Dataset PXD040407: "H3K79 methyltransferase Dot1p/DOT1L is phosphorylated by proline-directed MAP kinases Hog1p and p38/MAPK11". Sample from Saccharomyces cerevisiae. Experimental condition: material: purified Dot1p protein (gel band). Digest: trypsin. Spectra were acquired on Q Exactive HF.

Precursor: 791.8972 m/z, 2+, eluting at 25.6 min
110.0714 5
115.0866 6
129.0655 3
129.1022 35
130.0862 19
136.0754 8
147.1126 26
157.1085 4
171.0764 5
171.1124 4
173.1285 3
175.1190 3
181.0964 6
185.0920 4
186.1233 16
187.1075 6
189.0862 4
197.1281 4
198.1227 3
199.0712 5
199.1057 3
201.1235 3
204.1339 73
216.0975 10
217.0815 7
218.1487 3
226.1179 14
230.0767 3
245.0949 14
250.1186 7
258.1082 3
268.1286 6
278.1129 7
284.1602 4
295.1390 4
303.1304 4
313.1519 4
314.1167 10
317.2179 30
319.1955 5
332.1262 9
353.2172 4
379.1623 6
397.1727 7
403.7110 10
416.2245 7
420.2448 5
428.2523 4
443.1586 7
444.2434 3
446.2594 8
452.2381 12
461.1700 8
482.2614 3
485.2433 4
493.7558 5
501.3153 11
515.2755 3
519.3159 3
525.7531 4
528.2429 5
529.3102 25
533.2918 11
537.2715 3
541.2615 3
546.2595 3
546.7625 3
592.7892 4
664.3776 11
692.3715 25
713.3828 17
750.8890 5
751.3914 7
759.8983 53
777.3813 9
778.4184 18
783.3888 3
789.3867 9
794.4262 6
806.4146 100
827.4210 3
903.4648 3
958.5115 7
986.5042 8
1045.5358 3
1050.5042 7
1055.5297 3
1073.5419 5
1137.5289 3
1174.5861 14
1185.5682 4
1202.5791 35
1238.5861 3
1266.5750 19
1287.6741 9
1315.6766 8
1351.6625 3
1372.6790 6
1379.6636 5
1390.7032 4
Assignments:
| m/z | ion |
|---|---|
| 147.1126 | y1 |
| 204.1339 | y2 |
| 317.2179 | y3 |
| 446.2594 | y4 |
| 533.2918 | y5 |
| 777.3813 | y7 |
| 416.2245 | b4 |
| 529.3102 | b5 |
| 692.3715 | b6 |
| 806.4146 | b7 |
| 403.7110 | b7^2 |
| 903.4648 | b8 |
| 452.2381 | b8^2 |
| 1050.5042 | b9 |
| 525.7531 | b9^2 |
| 1137.5289 | b10 |
| 1266.5750 | b11 |
| 1379.6636 | b12 |
| 129.1022 | y1-H2O |
| 130.0862 | y1-NH3 |
| 186.1233 | y2-H2O |
| 187.1075 | y2-NH3 |
| 428.2523 | y4-H2O |
| 515.2755 | y5-H2O |
| 713.3828 | y7-CH4SO |
| 827.4210 | y8-CH4SO |
| 789.3867 | b7-NH3 |
| 986.5042 | b9-CH4SO |
| 1073.5419 | b10-CH4SO |
| 1202.5791 | b11-CH4SO |
| 1372.6790 | b13-CH4SO |
| 501.3153 | a5 |
| 664.3776 | a6 |
| 778.4184 | a7 |
| 1238.5861 | a11 |
| 1351.6625 | a12 |
| 759.8983 | precursor-CH4SO^2 |
| 783.3888 | precursor-NH3^2 |
| 171.0764 | int. ST-H2O |
| 171.1124 | int. IG |
| 189.0862 | int. ST |
| 199.0712 | int. SE-H2O |
| 217.0815 | int. SE |
| 245.0949 | int. PM[+15.9949] |
| 250.1186 | int. YN-CO |
| 278.1129 | int. YN |
| 314.1167 | int. PM[+15.9949]S-H2O |
| 332.1262 | int. PM[+15.9949]S |
| 461.1700 | int. PM[+15.9949]SE |
| 136.0754 | Y immonium |
Leading candidate: RSTAIYNPM[+15.9949]SEIGK
Confidence in the match: 99%
Next best: none in contention
Elemental formula: C67H111N19O23S
Matched intensity: 75%
Backbone bonds with an ion: 10 of 13
Species: Saccharomyces cerevisiae
Neutral mass: 1581.780 Da
Order not fixed by the main ion series: R1-A4